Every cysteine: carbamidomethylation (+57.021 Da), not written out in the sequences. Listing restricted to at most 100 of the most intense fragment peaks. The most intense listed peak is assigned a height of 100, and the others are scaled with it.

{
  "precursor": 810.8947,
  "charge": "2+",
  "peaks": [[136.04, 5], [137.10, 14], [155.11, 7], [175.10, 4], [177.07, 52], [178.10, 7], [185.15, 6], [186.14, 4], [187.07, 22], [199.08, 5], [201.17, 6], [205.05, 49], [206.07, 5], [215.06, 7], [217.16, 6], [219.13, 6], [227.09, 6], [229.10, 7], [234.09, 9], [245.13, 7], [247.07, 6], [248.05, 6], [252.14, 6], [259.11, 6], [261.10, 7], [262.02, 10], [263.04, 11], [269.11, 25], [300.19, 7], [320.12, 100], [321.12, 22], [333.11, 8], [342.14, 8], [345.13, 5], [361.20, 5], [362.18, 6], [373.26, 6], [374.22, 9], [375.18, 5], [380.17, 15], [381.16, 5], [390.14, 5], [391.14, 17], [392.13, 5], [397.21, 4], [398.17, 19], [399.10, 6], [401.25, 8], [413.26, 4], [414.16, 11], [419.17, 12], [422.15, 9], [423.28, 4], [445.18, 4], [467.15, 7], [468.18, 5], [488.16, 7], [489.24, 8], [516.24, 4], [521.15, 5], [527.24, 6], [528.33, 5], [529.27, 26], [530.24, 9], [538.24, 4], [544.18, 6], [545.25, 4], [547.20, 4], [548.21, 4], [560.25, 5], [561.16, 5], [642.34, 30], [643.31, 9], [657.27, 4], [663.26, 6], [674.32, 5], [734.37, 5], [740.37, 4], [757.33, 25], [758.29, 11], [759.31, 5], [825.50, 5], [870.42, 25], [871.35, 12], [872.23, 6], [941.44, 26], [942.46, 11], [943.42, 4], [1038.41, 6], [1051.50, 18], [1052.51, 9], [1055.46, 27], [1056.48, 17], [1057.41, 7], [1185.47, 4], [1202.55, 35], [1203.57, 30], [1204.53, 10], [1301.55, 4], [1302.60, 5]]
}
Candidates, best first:
1) GFDVFNALDLMENK(+8.01), firm
PTMs: a heavy SILAC label on K14; Molecular formula: C66[13C]6H109N15[15N]2O23S; Precursor error: +0.2 ppm; Share of listed intensity explained: 62%; Residues whose order the peaks leave open: G1-F2
Fragment assignments: y1-H2O = 137.10 | y1 = 155.11 | a2 = 177.07 | b2-H2O = 187.07 | b2 = 205.05 | y2-NH3 = 252.14 | y2 = 269.11 | b3 = 320.12 | y3-H2O = 380.17 | a4 = 391.14 | y3 = 398.17 | y3 M+1 = 399.10 | b4-H2O = 401.25 | b4 = 419.17 | y4 = 529.27 | y4 M+1 = 530.24 | a5 = 538.24 | b5-H2O = 548.21 | y5 = 642.34 | y5 M+1 = 643.31 | b6-NH3 = 663.26 | b7-NH3 = 734.37 | y6-NH3 = 740.37 | y6 = 757.33 | y6 M+1 = 758.29 | y7 = 870.42 | y7 M+1 = 871.35 | y8 = 941.44 | y8 M+1 = 942.46 | y9 = 1055.46 | y9 M+1 = 1056.48 | y10 = 1202.55 | y10 M+1 = 1203.57 | y11 = 1301.55 | y11 M+1 = 1302.60

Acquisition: Species of origin: Homo sapiens. Tandem mass spectra were obtained on Orbitrap Fusion. Fragment tolerance: 0.5 m/z.